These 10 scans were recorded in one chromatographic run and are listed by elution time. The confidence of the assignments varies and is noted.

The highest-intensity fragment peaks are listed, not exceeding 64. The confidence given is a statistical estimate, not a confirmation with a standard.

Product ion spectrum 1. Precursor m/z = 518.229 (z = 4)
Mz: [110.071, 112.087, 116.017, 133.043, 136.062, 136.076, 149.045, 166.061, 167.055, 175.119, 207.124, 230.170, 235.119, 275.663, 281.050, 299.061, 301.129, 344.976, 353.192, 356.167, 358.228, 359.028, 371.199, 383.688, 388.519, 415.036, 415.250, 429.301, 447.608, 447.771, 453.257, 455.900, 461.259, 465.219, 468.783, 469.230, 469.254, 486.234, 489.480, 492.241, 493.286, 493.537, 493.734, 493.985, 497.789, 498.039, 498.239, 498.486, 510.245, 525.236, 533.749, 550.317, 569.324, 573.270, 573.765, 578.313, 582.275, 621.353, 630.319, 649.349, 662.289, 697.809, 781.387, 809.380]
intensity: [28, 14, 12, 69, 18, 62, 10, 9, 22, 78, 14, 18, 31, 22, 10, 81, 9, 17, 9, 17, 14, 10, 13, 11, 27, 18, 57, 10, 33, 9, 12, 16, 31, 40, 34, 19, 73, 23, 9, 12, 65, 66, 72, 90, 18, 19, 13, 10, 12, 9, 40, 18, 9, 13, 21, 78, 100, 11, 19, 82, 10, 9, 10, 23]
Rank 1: (+229.16)-QGYAC(+57.02)PHYHNS(+79.97)RDR
How sure: 99%
Chemical formula: C81[13C]4H126N28[15N]O28PS
Calculated mass: 2068.8890 Da
Bond coverage: 6 of 13
Identified fragments: {"582.275": "y9-H3PO4++", "493.985": "precursor-H3PO4++++ isotope", "649.349": "b4", "578.313": "b3", "175.119": "y1", "493.734": "precursor-H3PO4++++", "133.043": "imm(C(cam))", "136.076": "imm(Y)", "415.250": "b2", "533.749": "y8-H3PO4++", "465.219": "y7-H3PO4++", "110.071": "imm(H)", "809.380": "b5", "230.170": "tag ion", "550.317": "a3", "112.087": "imm(R-NH3)", "358.228": "b1", "383.688": "y6-H3PO4++", "621.353": "a4", "662.289": "y10-H3PO4++", "781.387": "a5", "697.809": "y11-H3PO4++"}

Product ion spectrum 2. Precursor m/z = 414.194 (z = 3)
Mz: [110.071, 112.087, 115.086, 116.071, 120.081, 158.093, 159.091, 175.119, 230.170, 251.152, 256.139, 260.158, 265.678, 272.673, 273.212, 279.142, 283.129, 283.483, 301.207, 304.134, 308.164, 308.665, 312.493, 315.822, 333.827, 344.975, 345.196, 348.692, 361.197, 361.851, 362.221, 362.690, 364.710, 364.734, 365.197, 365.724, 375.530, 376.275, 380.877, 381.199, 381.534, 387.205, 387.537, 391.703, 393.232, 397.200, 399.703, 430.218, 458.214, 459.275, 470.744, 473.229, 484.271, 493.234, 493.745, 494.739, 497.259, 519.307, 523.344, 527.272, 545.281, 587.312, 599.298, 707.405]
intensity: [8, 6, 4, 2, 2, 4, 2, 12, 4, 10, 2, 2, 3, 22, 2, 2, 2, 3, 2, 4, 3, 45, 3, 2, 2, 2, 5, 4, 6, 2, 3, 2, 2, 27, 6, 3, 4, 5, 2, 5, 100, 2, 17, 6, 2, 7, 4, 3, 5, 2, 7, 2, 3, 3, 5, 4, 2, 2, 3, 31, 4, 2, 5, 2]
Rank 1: (+229.16)-DRDPS(+79.97)WR
How sure: 99%
Chemical formula: C47[13C]4H79N15[15N]O18P
Calculated mass: 1239.5600 Da
Bond coverage: 5 of 6
Identified fragments: {"381.534": "precursor-H3PO4+++", "308.665": "b3++", "527.272": "y4-H3PO4", "175.119": "y1", "251.152": "b2++", "112.087": "imm(R-NH3)", "391.703": "b5-H3PO4++", "361.197": "y2", "345.196": "b1", "599.298": "b3-NH3", "158.093": "y1-NH3", "399.703": "y6-H3PO4++", "230.170": "tag ion", "430.218": "y3-H3PO4", "484.271": "b2-NH3", "159.091": "imm(W)"}

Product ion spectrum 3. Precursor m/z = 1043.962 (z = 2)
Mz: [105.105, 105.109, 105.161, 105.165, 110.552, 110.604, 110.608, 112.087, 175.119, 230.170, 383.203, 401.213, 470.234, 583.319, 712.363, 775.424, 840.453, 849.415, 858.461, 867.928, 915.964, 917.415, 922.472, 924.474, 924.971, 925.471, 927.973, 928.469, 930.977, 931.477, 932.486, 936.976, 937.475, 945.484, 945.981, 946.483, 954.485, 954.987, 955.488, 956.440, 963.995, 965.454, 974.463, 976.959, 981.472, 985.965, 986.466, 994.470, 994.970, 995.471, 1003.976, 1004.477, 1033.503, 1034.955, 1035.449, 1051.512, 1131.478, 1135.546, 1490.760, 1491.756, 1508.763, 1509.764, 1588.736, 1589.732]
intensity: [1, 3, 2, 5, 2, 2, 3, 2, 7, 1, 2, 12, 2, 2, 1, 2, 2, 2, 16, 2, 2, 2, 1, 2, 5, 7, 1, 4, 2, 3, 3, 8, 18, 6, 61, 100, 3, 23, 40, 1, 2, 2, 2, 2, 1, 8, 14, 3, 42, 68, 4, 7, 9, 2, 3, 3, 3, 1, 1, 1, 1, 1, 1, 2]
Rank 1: (+229.16)-SSAGSRT(+79.97)PSHELS(+79.97)PER
How sure: 90%
Close rivals: (+229.16)-S(+79.97)SAGSRTPSHELS(+79.97)PER (5%)
Chemical formula: C76[13C]4H134N25[15N]O35P2
Calculated mass: 2085.9085 Da
Bond coverage: 4 of 15
Identified fragments under the best match: {"995.471": "precursor-H3PO4++ isotope", "994.970": "precursor-H3PO4++", "858.461": "b7-H3PO4", "401.213": "y3", "1033.503": "y9-H3PO4", "175.119": "y1", "1035.449": "precursor-NH3++", "1131.478": "y9", "583.319": "y5-H3PO4", "1589.732": "b13-H3PO4 isotope", "383.203": "y3-H2O", "775.424": "b6", "1034.955": "precursor-H2O++", "470.234": "y4-H3PO4", "849.415": "y7-H3PO4", "112.087": "imm(R-NH3)", "230.170": "tag ion", "1588.736": "b13-H3PO4", "712.363": "y6-H3PO4", "956.440": "b7"}

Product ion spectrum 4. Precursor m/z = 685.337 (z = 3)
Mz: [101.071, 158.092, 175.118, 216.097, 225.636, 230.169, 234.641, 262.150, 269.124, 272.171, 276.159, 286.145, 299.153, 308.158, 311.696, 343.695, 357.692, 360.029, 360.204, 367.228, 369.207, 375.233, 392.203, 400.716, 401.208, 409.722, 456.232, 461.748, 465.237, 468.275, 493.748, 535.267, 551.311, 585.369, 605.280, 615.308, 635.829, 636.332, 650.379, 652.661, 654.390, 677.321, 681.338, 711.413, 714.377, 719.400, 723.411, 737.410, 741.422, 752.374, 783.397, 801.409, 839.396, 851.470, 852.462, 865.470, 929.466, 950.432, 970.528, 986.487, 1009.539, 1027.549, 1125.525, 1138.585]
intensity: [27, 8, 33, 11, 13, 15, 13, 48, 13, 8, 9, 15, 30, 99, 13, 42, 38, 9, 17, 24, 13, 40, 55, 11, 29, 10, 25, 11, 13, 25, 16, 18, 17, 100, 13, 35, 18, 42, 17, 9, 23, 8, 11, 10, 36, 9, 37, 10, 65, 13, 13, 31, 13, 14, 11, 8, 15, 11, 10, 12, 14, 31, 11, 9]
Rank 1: (+229.16)-HTM(+15.99)VSQGTQSS(+79.97)PILSR
How sure: 98%
Chemical formula: C79[13C]4H142N24[15N]O31PS
Calculated mass: 2052.9866 Da
Bond coverage: 13 of 15
Identified fragments: {"585.369": "y5", "308.158": "b3++", "741.422": "y7-H3PO4", "392.203": "b5-H2O++", "262.150": "y2", "375.233": "y3", "357.692": "b4++", "714.377": "b4", "615.308": "b3", "175.118": "y1", "801.409": "b5", "1027.549": "y10-H3PO4", "299.153": "b3-H2O++", "401.208": "b5++", "101.071": "imm(Q)", "468.275": "b2", "456.232": "b6-H2O++", "367.228": "b1", "654.390": "y6-H3PO4", "535.267": "b8-H2O++", "551.311": "b3-CH4SO", "650.379": "b4-CH4SO", "493.748": "b7++", "230.169": "tag ion", "929.466": "b6", "839.396": "y7", "783.397": "b5-H2O", "465.237": "b6++", "752.374": "y6", "225.636": "b2-H2O++", "234.641": "b2++", "986.487": "b7", "216.097": "int SQ", "1125.525": "y10", "950.432": "y8-NH3", "970.528": "y9-H3PO4", "737.410": "b5-CH4SO", "865.470": "b6-CH4SO", "158.092": "y1-NH3"}

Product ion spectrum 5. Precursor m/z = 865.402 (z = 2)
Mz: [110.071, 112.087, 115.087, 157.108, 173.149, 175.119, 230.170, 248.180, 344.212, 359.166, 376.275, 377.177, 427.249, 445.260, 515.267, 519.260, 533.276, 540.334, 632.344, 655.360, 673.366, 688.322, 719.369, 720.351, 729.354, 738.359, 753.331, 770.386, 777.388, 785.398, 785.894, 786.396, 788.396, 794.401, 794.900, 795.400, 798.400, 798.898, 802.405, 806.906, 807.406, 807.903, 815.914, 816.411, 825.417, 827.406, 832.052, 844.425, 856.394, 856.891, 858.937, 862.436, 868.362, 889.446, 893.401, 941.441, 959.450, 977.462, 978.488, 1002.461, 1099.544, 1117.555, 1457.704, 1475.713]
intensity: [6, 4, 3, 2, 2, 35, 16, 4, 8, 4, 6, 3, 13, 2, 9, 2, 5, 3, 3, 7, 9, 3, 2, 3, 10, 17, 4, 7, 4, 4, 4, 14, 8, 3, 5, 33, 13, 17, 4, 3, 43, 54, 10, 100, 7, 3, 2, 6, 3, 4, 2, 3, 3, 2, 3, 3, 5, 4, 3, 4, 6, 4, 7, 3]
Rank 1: (+229.16)-NTLDDTLDRS(+79.97)DR
How sure: 65%
Close rivals: (+229.16)-NT(+79.97)LDDTLDRSDR (30%)
Identified fragments under the best match: {"816.411": "precursor-H3PO4++", "175.119": "y1", "230.170": "tag ion", "427.249": "b2-H2O", "729.354": "b11-H3PO4++", "515.267": "y4-H3PO4", "673.366": "b4", "788.396": "b5", "344.212": "b1", "770.386": "b5-H2O", "655.360": "b4-H2O", "1457.704": "b11-H3PO4", "1099.544": "b8-H2O", "844.425": "y7-H3PO4", "959.450": "y8-H3PO4", "112.087": "imm(R-NH3)", "359.166": "y3-H3PO4", "1117.555": "b8", "856.891": "precursor-NH3++", "540.334": "b3-H2O", "856.394": "precursor-H2O++", "445.260": "b2", "889.446": "b6", "157.108": "y1-H2O"}

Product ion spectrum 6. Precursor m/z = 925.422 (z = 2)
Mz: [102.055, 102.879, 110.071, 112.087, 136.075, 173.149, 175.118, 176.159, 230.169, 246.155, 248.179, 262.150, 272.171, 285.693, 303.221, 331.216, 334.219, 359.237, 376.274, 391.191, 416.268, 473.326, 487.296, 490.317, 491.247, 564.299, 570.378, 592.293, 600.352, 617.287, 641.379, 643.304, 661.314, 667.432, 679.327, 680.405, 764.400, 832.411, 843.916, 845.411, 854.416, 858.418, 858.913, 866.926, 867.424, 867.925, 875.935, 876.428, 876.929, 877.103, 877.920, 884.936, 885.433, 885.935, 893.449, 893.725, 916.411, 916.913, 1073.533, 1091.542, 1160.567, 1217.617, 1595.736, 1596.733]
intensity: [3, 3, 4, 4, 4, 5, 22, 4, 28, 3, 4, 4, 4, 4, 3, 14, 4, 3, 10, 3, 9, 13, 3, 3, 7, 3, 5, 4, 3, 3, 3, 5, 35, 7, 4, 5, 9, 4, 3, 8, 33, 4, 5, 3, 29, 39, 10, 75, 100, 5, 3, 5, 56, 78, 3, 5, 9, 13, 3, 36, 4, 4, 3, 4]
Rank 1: (+229.16)-TC(+57.02)TS(+79.97)PTENYQLAR
How sure: 99%
Chemical formula: C71[13C]4H122N20[15N]O29PS
Calculated mass: 1848.8280 Da
Bond coverage: 10 of 12
Identified fragments: {"876.929": "precursor-H3PO4++ isotope", "876.428": "precursor-H3PO4++", "1091.542": "y9", "661.314": "b4-H3PO4", "230.169": "tag ion", "175.118": "y1", "331.216": "b1", "916.913": "precursor-H2O++ isotope", "764.400": "y6", "916.411": "precursor-H2O++", "491.247": "b2", "1160.567": "y10-H3PO4", "112.087": "imm(R-NH3)", "592.293": "b3", "136.075": "imm(Y)", "359.237": "y3", "303.221": "a1", "893.449": "y7", "246.155": "y2", "1073.533": "y9-H2O", "102.055": "imm(E)", "487.296": "y4", "564.299": "a3"}

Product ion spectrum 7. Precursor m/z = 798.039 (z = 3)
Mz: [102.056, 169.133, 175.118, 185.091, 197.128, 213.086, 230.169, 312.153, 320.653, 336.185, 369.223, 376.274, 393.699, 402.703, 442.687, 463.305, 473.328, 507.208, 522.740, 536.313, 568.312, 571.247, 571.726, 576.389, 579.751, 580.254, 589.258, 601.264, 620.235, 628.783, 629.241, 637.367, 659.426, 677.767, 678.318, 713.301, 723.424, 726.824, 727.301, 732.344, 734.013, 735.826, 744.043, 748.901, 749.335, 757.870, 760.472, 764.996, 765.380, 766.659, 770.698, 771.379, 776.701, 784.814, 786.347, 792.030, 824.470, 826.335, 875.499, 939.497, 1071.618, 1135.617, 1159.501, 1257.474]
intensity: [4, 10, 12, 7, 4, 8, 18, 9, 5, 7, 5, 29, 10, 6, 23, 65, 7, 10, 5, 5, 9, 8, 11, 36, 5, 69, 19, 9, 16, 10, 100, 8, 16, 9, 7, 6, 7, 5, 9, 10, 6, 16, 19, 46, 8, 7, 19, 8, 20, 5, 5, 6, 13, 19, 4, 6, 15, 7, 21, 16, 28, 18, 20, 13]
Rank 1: (+229.16)-S(+79.97)RSEDEEDPVDTM(+15.99)ISK(+229.16)
How sure: 55%
Close rivals: (+229.16)-SRS(+79.97)EDEEDPVDTM(+15.99)ISK(+229.16) (40%)
Identified fragments under the best match: {"629.241": "b8++", "580.254": "b8-H3PO4++", "463.305": "y2", "576.389": "y3", "376.274": "y1", "1071.618": "y8-CH4SO", "442.687": "b5++", "875.499": "y6-CH4SO", "765.380": "precursor-H3PO4+++", "1159.501": "b8-H3PO4", "784.814": "b11++", "760.472": "y5-CH4SO", "230.169": "tag ion", "1135.617": "y8", "620.235": "b8-H2O++", "735.826": "b11-H3PO4++", "939.497": "y6", "659.426": "y4-CH4SO", "824.470": "y5", "1257.474": "b8", "776.701": "precursor-CH4SO+++", "571.726": "b7++", "393.699": "b5-H3PO4++", "169.133": "int PV-CO", "628.783": "b9-H3PO4++", "507.208": "b6++", "727.301": "b10++", "312.153": "int DPV", "677.767": "b9++", "568.312": "y8++", "213.086": "int DP", "826.335": "b12-H2O++", "185.091": "int DP-CO", "723.424": "y4", "678.318": "b10-H3PO4++", "336.185": "b4-H3PO4++", "792.030": "precursor-H2O+++", "522.740": "b7-H3PO4++", "536.313": "y8-CH4SO++", "320.653": "b3++", "102.056": "imm(E)", "197.128": "int PV", "786.347": "b12-H3PO4++"}

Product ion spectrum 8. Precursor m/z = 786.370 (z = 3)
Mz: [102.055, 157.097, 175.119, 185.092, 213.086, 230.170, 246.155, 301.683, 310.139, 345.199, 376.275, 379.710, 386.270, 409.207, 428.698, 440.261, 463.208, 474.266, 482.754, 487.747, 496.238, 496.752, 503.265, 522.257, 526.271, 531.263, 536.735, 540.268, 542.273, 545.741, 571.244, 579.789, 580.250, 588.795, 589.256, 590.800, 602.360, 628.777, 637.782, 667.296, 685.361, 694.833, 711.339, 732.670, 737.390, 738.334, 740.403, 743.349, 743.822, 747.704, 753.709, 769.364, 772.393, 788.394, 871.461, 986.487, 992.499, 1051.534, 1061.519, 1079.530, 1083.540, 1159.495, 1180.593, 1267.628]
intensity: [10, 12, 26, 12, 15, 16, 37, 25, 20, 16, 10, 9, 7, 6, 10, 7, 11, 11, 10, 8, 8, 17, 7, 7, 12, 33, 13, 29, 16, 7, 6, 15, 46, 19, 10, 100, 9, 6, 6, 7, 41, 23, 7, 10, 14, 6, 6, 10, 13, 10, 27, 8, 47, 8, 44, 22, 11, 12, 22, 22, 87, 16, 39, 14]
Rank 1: (+229.16)-RFS(+79.97)SSSESPPDVSPNVEAR
How sure: 95%
Close rivals: (+229.16)-RFSS(+79.97)SSESPPDVSPNVEAR (5%)
Chemical formula: C93[13C]4H155N27[15N]O38P
Calculated mass: 2356.0899 Da
Bond coverage: 11 of 18
Identified fragments under the best match: {"590.800": "y11++", "1083.540": "y10", "772.393": "y7", "580.250": "b8-H2O++", "871.461": "y8", "685.361": "y6", "1180.593": "y11", "246.155": "y2", "540.268": "b8-H3PO4++", "753.709": "precursor-H3PO4+++", "175.119": "y1", "301.683": "b3-H3PO4++", "694.833": "b11-H3PO4++", "1079.530": "b8-H3PO4", "986.487": "y9", "310.139": "int PPD", "588.795": "b9-H3PO4++", "496.752": "b7-H3PO4++", "1159.495": "b8-H2O", "345.199": "b4-H3PO4++", "230.170": "tag ion", "542.273": "y10++", "213.086": "int PD", "1267.628": "y12", "536.735": "b7-H2O++", "743.822": "b11++", "185.092": "int SP", "157.097": "int SP-CO", "474.266": "y4", "992.499": "b7-H3PO4", "589.256": "b8++", "428.698": "b5-H2O++", "102.055": "imm(E)", "602.360": "b3-H3PO4", "496.238": "int PPDVS", "769.364": "b4-H2O", "545.741": "b7++", "386.270": "b1", "409.207": "int PPDV", "637.782": "b9++", "628.777": "b9-H2O++"}

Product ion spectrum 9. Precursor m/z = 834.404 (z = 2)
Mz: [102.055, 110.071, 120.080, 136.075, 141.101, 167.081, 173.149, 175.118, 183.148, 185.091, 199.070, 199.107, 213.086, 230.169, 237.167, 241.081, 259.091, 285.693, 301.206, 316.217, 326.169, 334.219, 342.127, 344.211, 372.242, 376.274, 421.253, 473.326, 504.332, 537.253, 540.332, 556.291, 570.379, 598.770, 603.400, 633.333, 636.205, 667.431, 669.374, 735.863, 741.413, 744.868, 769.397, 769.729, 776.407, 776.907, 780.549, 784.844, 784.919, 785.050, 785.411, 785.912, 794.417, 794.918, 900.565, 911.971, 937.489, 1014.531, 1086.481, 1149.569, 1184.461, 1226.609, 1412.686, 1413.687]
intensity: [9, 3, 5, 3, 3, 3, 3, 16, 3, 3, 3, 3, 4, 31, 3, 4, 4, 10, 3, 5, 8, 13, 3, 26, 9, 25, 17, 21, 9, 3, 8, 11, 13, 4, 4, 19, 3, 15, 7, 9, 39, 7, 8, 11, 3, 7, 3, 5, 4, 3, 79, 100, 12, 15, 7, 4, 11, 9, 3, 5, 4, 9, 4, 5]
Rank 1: (+229.16)-NPDGGVVS(+79.97)PDFVR
How sure: 99%
Chemical formula: C67[13C]4H112N18[15N]O25P
Calculated mass: 1666.7919 Da
Bond coverage: 6 of 12
Identified fragments: {"785.912": "precursor-H3PO4++ isotope", "785.411": "precursor-H3PO4++", "230.169": "tag ion", "344.211": "b1", "633.333": "y5", "421.253": "y3", "175.118": "y1", "937.489": "b8-H3PO4", "556.291": "b3", "1226.609": "y12-H3PO4", "1014.531": "y10-H3PO4", "769.397": "b6", "1149.569": "b10-H3PO4", "316.217": "a1", "120.080": "imm(F)"}

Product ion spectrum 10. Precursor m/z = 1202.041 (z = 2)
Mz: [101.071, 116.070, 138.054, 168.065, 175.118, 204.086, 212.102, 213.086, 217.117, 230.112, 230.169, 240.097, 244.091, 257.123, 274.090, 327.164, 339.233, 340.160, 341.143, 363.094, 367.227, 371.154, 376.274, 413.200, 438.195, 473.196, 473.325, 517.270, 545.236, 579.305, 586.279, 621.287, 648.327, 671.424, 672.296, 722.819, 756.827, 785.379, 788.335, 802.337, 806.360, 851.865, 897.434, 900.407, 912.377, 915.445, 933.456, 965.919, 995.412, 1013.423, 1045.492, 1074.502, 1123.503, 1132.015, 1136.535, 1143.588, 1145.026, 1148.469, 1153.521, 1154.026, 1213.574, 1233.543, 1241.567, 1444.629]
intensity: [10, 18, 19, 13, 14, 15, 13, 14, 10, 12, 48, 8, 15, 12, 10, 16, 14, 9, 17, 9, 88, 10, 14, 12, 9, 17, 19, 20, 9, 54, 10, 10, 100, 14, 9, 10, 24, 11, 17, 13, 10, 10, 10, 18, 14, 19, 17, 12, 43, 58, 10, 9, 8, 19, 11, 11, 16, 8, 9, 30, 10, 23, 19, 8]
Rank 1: (+229.16)-HPDS(+79.97)PSTPISDC(+57.02)VLDQQTP
How sure: 95%
Chemical formula: C95[13C]4H157N25[15N]O39PS
Calculated mass: 2402.0664 Da
Bond coverage: 8 of 18
Identified fragments: {"648.327": "b4-H3PO4", "367.227": "b1", "1013.423": "b7-H2O", "579.305": "b3", "230.169": "tag ion", "1241.567": "b9", "116.070": "y1", "933.456": "b7-H3PO4", "473.196": "int DQQT", "327.164": "y3-H2O", "339.233": "a1", "912.377": "b6-H2O", "802.337": "b12++", "413.200": "int PISD", "965.919": "b15++", "1143.588": "b9-H3PO4", "217.117": "y2", "851.865": "b13++", "621.287": "b9++", "1213.574": "a9", "101.071": "imm(Q)", "672.296": "int PISDC(+57.02)V", "363.094": "int SDC(+57.02)"}

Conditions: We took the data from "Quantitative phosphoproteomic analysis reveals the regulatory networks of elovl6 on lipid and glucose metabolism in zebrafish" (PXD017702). The sample analysed here came from Danio rerio. Sample details: material: liver; extract: IMAC phosphopeptide enrichment; tmt mix: wild type and elovl6 knockout livers. The proteins were cleaved with trypsin. Fragmentation was carried out by HCD, with Q Exactive Plus as the instrument.